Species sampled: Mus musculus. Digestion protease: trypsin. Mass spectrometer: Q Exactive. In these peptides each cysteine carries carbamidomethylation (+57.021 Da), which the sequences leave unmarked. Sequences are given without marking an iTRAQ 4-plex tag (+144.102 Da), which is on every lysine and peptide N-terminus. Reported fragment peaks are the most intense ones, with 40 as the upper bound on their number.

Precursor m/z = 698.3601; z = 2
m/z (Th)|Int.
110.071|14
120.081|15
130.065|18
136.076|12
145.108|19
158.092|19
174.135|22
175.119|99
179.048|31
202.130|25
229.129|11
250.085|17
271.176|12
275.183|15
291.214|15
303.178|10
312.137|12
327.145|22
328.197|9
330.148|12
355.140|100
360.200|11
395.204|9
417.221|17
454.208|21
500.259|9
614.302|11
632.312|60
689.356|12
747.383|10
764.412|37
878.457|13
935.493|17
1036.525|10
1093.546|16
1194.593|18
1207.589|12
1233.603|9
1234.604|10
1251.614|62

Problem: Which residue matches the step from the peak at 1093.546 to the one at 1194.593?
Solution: It works out to 101.047, which fits threonine (T) (residue mass 101.048).

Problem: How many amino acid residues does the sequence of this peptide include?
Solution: 12 residues long.

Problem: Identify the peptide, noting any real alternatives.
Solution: GTGGTNPMTFLR
Est. probability: 99%
Lower-ranked matches: none

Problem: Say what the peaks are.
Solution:
- 120.081: imm. F
- 145.108: tag ion
- 158.092: y(1)-NH3
- 174.135: a(1)
- 175.119: y(1)
- 202.130: b(1)
- 271.176: y(2)-NH3
- 275.183: a(2)
- 303.178: b(2)
- 312.137: int(PMT-H2O)
- 330.148: int(PMT)
- 360.200: b(3)
- 417.221: b(4)
- 500.259: b(5)-H2O
- 614.302: b(6)-H2O
- 632.312: b(6)
- 689.356: precursor-H2O++
- 747.383: y(6)-NH3
- 764.412: y(6)
- 878.457: y(7)
- 1036.525: y(9)
- 1093.546: y(10)
- 1194.593: y(11)

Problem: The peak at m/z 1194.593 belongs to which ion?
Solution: For m/z 1194.593, the assignment is y(11): the last 11 residues (TGGTNPMTFLR), charge 1+.

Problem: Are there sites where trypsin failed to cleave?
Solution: No missed cleavages.